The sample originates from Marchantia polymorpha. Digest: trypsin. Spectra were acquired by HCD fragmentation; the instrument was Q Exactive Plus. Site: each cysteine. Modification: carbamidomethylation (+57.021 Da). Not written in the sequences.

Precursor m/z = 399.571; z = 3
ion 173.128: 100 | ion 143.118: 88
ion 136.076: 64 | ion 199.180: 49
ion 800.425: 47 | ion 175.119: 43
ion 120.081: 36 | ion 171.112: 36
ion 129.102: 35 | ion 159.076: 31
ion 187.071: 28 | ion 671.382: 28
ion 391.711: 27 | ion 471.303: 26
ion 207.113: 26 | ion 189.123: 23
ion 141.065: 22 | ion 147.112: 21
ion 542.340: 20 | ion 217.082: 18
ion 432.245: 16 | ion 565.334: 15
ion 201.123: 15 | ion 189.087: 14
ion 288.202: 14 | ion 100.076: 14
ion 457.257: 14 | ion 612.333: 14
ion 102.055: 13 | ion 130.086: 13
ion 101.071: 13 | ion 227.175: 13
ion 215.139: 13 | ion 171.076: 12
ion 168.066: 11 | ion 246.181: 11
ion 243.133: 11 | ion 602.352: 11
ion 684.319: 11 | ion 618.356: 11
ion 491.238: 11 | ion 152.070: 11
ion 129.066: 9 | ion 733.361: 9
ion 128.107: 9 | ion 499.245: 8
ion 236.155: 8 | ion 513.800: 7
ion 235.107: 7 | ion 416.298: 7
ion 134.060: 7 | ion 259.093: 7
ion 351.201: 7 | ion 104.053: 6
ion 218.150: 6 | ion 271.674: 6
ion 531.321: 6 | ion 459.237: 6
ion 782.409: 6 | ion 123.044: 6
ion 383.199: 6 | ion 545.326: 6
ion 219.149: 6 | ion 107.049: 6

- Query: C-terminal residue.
  Arginine, i.e. R.

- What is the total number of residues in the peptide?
  Residue count: 11.

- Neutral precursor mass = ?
  Subtract 1.00728 from the m/z and multiply the result by 3: 1195.691 Da.

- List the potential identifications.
  * AVLIEEAPAKR (almost certain)

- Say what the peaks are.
  143.118 = a2; 800.425 = y7; 175.119 = y1; 171.112 = b2; 671.382 = y6; 391.711 = y7-H2O++; 471.303 = y4; 542.340 = y5; 457.257 = y8++; 102.055 = immonium E; 236.155 = y4++; 513.800 = y9++; 271.674 = y5++; 782.409 = y7-H2O